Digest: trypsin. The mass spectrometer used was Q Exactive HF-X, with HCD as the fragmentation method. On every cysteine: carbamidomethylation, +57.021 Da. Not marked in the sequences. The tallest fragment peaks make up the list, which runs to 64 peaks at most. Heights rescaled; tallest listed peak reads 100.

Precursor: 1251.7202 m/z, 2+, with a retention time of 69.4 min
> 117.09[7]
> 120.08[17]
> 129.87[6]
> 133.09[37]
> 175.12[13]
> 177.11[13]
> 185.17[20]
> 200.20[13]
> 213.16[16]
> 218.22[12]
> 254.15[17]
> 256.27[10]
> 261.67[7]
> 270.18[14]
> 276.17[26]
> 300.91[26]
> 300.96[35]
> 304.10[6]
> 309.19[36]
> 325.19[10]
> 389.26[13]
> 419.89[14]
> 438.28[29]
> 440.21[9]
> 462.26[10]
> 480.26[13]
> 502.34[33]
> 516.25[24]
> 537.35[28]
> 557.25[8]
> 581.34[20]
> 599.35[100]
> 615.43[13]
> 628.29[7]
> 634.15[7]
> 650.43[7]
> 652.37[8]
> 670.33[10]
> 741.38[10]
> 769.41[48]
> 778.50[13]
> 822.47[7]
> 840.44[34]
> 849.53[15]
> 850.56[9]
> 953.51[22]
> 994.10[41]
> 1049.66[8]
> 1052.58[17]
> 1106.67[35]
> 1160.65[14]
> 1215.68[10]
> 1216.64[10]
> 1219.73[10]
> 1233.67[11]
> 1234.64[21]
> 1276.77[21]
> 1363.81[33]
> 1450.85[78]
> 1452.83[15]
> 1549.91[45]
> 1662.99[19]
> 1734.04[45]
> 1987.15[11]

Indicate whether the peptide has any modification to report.
No, none to report.

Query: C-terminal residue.
R (arginine).

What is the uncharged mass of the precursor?
Evaluating 2 × (m/z − 1.00728) gives 2501.426 Da.

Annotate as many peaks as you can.
y1 175.12
y2 276.17
y3 389.26
y4 502.34
y5 615.43
y6 778.50
y7 849.53
y9 1049.66
y10 1106.67
y12 1276.77
y13 1363.81
y14 1450.85
y15 1549.91
y16 1662.99
y17 1734.04
y20 1987.15
y20 2+ 994.10
b2 213.16
b3 270.18
b5 516.25
b7 670.33
b8 769.41
b9 840.44
b10 953.51
b11 1052.58
a2 185.17
int(PGV) 254.15
int(GMD) 304.10
int(PGVA) 325.19
int(PGVAL) 438.28

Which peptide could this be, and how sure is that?
1. LVGMDPGVALVSSGLGSLAYILITR, 0.99

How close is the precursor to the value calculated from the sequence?
Error in ppm: +13.2 (calculated m/z 1251.7036).

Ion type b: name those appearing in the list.
b2, b3, b5, b7, b8, b9, b10 and b11.

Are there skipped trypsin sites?
The peptide contains none.

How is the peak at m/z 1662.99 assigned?
That peak, m/z 1662.99, is y16: the last 16 residues (LVSSGLGSLAYILITR), charge 1+.